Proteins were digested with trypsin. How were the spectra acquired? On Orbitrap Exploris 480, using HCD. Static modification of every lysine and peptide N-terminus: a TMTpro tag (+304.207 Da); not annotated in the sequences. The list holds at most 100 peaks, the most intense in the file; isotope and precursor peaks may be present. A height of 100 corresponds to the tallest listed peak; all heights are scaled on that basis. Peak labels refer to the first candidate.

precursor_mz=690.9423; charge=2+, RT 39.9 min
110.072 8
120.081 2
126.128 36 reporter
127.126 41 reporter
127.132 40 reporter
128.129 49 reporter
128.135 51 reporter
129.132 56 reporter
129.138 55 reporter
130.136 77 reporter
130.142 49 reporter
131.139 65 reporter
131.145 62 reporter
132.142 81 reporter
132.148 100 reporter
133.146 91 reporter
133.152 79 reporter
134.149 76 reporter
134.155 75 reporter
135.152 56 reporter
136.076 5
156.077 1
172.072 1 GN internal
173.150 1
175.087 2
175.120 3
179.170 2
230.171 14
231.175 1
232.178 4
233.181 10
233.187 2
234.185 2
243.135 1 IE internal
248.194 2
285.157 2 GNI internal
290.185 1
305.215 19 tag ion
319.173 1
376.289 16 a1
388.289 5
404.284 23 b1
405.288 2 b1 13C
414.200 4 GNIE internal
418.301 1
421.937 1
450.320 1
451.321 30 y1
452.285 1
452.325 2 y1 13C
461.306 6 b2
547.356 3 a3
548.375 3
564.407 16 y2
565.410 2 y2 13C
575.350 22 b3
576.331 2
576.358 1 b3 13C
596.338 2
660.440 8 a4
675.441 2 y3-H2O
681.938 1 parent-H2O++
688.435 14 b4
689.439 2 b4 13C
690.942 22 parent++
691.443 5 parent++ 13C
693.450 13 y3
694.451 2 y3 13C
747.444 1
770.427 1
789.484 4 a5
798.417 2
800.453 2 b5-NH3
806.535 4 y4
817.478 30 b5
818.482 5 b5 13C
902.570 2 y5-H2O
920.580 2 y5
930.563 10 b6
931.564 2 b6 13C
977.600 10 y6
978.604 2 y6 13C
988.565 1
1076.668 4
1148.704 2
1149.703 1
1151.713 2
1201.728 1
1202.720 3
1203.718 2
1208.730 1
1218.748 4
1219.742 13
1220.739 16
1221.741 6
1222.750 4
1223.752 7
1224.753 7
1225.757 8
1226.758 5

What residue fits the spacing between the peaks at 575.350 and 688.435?
A residue mass of 113.084, that of leucine or isoleucine (L/I), matches the observed gap of 113.085.

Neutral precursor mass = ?
1379.870 Da [(m/z − 1.00728) × 2].

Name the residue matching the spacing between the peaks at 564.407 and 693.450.
It works out to 129.043, which fits glutamate (E) (residue mass 129.043).

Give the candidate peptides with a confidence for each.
{"VGNIEIK": 0.99}